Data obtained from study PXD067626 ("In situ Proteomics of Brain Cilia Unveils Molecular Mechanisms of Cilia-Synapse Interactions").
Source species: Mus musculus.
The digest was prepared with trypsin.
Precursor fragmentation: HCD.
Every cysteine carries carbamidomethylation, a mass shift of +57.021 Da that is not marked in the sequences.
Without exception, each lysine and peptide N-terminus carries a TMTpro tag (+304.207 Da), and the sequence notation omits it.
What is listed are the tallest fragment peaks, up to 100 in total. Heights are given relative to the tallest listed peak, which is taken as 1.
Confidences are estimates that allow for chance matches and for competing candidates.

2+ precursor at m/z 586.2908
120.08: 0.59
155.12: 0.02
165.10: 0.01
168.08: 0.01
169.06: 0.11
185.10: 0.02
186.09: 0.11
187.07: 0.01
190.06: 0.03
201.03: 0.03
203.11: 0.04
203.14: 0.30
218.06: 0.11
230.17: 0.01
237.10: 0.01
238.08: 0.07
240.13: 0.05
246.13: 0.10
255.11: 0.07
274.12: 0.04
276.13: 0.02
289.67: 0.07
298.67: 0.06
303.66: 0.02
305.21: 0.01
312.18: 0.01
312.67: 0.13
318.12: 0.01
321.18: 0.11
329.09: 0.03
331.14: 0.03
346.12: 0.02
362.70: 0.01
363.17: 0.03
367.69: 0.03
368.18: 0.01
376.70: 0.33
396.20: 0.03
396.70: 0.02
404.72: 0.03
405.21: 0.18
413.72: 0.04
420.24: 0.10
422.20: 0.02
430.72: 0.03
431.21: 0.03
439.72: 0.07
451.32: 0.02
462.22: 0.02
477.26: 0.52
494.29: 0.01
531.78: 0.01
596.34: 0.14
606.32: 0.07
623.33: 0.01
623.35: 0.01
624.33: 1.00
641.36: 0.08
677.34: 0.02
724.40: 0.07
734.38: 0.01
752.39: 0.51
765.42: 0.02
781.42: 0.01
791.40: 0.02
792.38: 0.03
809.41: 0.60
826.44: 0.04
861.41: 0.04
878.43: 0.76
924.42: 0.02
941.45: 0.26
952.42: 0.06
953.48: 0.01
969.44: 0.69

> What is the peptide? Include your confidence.
1. DGFQGCLA, very strong

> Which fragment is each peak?
imm(F)	120.08
int(QG)	186.09
int(GC-CO)	190.06
y(2)	203.14
int(GC)	218.06
int(CL-CO)	246.13
int(CL)	274.12
int(FQ)	276.13
intact tag	305.21
int(GCL)	331.14
int(QGC)	346.12
y(3)	363.17
b(1)	420.24
b(2)	477.26
a(3)	596.34
b(3)-H2O	606.32
b(3)	624.33
a(4)	724.40
b(4)-H2O	734.38
b(4)	752.39
a(5)	781.42
b(5)-H2O	791.40
b(5)-NH3	792.38
b(5)	809.41
a(6)	941.45
b(6)-NH3	952.42
b(6)	969.44

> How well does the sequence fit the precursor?
The error is +0.6 ppm, given a calculated m/z of 586.2905.

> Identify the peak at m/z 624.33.
Ion: b(3). m/z: 624.33. Corresponds to the first 3 residues (DGF), charge 1+.

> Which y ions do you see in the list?
y2 and y3.

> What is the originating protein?
Neurexin-3 (Nrxn3, Q6P9K9), residues 1013 to 1020; the same sequence is also encoded elsewhere (other genes: 3).